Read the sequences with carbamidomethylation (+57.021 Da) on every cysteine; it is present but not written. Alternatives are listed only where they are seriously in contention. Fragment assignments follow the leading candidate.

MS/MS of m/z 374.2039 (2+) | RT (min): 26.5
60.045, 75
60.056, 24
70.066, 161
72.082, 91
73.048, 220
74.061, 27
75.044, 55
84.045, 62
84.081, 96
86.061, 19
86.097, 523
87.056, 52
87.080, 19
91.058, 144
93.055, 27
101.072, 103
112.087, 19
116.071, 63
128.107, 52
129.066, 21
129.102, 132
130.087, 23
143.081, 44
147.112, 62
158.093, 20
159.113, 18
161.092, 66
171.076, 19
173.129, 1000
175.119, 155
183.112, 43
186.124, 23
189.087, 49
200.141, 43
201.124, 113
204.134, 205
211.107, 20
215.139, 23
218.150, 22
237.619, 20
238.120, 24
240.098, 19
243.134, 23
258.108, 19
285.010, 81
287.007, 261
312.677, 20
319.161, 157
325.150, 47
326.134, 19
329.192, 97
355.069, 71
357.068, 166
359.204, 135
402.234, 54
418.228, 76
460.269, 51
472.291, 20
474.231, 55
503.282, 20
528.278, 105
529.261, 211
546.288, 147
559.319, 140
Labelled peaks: y1 = 175.119, y3 = 359.204, y4 = 472.291, y5 = 559.319, b2 = 189.087, y1-NH3 = 158.093, b2-H2O = 171.076, b3-H2O = 258.108, a1 = 60.045, a2 = 161.092, Imm-P = 70.066, Imm-T = 74.061, Imm-L/I = 86.097, Imm-R-NH3 = 112.087
Suggested sequence: STSLPSR
Confidence: 80%
Alternative assignments: SIQVDGK picked at isotope +1 (prob. 10%)
Another sequence also explains some of the peaks.

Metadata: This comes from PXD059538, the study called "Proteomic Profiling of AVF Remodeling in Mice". Sample species: Mus musculus. Sample details: material: inferior vena cava tissue; time: postoperative day 7. Protein cleavage by trypsin. These spectra were measured on Q Exactive HF.